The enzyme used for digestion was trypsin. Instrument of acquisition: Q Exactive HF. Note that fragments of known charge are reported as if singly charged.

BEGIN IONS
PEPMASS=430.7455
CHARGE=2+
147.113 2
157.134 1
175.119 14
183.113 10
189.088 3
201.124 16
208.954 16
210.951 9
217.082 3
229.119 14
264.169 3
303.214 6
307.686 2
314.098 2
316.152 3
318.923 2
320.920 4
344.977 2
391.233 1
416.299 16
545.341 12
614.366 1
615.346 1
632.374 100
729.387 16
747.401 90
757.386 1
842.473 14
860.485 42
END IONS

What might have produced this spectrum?
VESEIRK (99%)

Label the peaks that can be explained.
147.113 -> y1 | 189.088 -> int. ES-CO | 201.124 -> a2 | 217.082 -> int. ES | 229.119 -> b2 | 264.169 -> y4-H2O++ | 303.214 -> y2 | 307.686 -> y5-H2O++ | 316.152 -> b3 | 416.299 -> y3 | 545.341 -> y4 | 614.366 -> y5-H2O | 615.346 -> y5-NH3 | 632.374 -> y5 | 860.485 -> parent

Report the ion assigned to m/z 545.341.
For m/z 545.341, the assignment is y4: the last 4 residues (EIRK), charge 1+.

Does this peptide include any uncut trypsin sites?
Missed after R6; count 1.